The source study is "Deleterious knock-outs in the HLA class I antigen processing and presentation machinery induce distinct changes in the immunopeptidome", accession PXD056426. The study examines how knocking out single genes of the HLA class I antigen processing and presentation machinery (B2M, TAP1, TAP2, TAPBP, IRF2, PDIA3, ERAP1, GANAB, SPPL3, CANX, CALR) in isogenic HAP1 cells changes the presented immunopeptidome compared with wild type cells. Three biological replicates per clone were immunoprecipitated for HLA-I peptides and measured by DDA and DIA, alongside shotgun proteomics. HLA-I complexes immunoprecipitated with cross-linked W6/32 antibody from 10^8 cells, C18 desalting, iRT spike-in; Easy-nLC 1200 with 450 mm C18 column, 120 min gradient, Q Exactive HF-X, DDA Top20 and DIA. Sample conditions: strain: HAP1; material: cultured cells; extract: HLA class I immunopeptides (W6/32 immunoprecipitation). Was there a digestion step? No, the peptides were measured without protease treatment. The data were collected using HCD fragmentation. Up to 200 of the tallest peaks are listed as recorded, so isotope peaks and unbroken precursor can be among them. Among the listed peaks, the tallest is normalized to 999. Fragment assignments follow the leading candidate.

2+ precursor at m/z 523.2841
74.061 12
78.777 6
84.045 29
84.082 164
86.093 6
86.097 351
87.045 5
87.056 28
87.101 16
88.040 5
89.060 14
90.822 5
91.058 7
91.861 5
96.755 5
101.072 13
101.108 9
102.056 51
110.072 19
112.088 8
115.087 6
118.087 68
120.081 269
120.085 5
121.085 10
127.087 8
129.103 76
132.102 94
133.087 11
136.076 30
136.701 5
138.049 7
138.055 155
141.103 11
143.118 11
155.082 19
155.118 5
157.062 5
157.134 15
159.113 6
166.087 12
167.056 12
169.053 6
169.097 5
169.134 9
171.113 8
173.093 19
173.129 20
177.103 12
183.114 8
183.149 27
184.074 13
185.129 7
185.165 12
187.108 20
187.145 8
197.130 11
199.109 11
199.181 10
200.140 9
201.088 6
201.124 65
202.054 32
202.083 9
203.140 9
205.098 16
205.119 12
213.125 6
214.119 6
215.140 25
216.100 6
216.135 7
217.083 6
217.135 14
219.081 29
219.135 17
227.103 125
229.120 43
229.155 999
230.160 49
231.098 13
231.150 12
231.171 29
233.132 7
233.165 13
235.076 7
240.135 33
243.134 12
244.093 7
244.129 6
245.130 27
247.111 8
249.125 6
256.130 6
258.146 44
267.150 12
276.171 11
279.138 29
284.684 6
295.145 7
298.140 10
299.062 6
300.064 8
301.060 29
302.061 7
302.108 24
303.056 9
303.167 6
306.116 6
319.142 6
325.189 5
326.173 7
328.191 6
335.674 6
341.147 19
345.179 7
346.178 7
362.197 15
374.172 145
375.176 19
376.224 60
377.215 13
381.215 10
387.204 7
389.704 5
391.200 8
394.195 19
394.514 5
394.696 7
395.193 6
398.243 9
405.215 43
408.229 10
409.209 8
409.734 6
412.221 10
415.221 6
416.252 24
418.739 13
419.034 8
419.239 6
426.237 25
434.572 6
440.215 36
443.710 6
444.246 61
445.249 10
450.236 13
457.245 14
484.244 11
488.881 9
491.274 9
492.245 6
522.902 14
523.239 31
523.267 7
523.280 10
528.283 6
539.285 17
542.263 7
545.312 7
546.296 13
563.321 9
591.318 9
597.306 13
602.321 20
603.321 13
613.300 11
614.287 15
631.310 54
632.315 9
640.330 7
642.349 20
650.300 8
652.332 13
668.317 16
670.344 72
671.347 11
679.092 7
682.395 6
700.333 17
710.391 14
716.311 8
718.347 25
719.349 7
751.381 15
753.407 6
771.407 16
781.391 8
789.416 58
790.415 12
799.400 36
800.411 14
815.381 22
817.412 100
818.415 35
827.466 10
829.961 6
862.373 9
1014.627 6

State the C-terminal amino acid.
Leucine or isoleucine, i.e. L/I.

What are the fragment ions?
132.10 y1 +L, 229.16 y2 +P, 376.22 y3 +F, 602.32 y5 +PE, 258.15 b2 +KE, 345.18 b3 +S, 444.25 b4 +V, 670.34 b6 +PE, 335.67 b6²⁺, 817.41 b7 +F, 409.21 b7²⁺, 240.14 b2-H2O, 426.24 b4-H2O, 652.33 b6-H2O, 799.40 b7-H2O, 101.11 a1, 416.25 a4, 642.35 a6, 789.42 a7, 159.11 int(SV-CO), 169.10 int(SV-H2O), 169.13 int(VP-CO), 187.11 int(SV), 197.13 int(VP), 199.11 int(PE-CO), 217.08 int(ES), 217.14 int(FP-CO), 227.10 int(PE), 245.13 int(FP), 326.17 int(VPE), 374.17 int(PEF), 84.05 immonium E-H2O, 84.08 immonium K-NH3, 86.10 immonium L/I, 102.06 immonium E, 120.08 immonium F, 87.10 immonium L/I isotope, 121.09 immonium F isotope, 230.16 y2 isotope, 375.18 int(PEF) isotope, 445.25 b4 isotope, 603.32 y5 isotope, 671.35 b6 isotope, 790.42 a7 isotope, 818.42 b7 isotope

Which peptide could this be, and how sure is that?
KESVPEFPL [very strong]

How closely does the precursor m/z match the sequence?
Error in ppm: +4.3 (calculated m/z 523.2819).

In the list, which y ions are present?
y1, y2, y3 and y5.